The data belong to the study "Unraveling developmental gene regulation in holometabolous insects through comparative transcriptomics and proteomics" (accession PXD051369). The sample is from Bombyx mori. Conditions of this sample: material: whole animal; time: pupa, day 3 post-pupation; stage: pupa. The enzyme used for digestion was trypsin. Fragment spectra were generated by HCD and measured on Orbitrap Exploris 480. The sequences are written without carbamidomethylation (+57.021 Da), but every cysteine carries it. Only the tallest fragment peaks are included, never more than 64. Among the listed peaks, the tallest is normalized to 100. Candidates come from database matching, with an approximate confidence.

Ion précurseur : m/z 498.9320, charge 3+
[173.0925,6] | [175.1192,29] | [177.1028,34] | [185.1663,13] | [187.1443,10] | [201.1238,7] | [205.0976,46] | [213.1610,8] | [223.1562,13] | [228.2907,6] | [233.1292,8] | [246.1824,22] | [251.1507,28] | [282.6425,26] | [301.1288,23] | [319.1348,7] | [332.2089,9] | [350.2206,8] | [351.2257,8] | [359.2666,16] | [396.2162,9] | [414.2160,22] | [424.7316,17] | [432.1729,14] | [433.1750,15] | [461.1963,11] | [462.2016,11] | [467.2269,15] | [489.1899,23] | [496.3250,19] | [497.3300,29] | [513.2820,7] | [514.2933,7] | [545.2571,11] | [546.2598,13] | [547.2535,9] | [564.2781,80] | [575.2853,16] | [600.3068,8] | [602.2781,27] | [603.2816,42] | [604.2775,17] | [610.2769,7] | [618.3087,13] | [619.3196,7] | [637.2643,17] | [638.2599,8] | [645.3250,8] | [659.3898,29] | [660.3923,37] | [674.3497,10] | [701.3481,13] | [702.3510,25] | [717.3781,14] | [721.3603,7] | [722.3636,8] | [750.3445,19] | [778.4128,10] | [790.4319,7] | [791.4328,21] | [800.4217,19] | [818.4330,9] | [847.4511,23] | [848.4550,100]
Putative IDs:
  KSIDSSVTIPYER | very high
Mods: none
Formula: C65H107N17O23
Calculated mass: 1493.7726 Da
Intensity explained: 21%
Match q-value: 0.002
Precursor neutral mass: 1493.774 Da
Residues the ladder does not order: K1-S6, Y11-E12
Fragment matches: 175.1192 -> y1 | 467.2269 -> y3 | 564.2781 -> y4 | 282.6425 -> y4^2 | 778.4128 -> y6 | 618.3087 -> b6 | 717.3781 -> b7 | 818.4330 -> b8 | 547.2535 -> y4-NH3 | 600.3068 -> b6-H2O | 800.4217 -> b8-H2O | 790.4319 -> a8